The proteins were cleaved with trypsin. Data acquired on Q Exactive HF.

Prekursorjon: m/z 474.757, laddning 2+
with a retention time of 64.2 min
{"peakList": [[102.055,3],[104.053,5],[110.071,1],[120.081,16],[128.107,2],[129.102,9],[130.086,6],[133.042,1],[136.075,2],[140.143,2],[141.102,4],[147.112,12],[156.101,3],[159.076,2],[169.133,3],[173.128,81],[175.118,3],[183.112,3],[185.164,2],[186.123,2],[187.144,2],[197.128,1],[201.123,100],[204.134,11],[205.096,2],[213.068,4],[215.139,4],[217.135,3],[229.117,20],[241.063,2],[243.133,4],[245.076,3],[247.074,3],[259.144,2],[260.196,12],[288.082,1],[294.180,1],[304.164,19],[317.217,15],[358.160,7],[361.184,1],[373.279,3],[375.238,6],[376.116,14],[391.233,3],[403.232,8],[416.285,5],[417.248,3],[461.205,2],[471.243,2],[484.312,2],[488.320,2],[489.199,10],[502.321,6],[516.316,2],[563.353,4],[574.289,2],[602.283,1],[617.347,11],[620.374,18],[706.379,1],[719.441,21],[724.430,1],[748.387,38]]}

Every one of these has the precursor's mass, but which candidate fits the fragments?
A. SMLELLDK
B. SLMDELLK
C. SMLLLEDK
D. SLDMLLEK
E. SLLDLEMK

B, namely SLMDELLK. Totals of matched b and y ions: 4 for A, 7 for B, 2 for C, 4 for D and 3 for E.

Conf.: very strong, 98%
Fragment ions:
- E immonium, 102.055
- M immonium, 104.053
- y1-H2O, 129.102
- y1-NH3, 130.086
- y1, 147.112
- a2, 173.128
- b2-H2O, 183.112
- b2, 201.123
- internal-EL-CO, 215.139
- internal-EL, 243.133
- internal-DE, 245.076
- internal-MD, 247.074
- y2, 260.196
- a3, 304.164
- internal-DEL, 358.160
- y3, 373.279
- internal-MDE, 376.116
- internal-DELL, 471.243
- y4-H2O, 484.312
- internal-LMDE, 489.199
- y4, 502.321
- y5, 617.347
- y6, 748.387
Looks chimeric with: DIVGFVIGK [z=2] - y2 204.134, b2 229.117, y3 317.217, y4 416.285, y5 563.353, y6 620.374, y7 719.441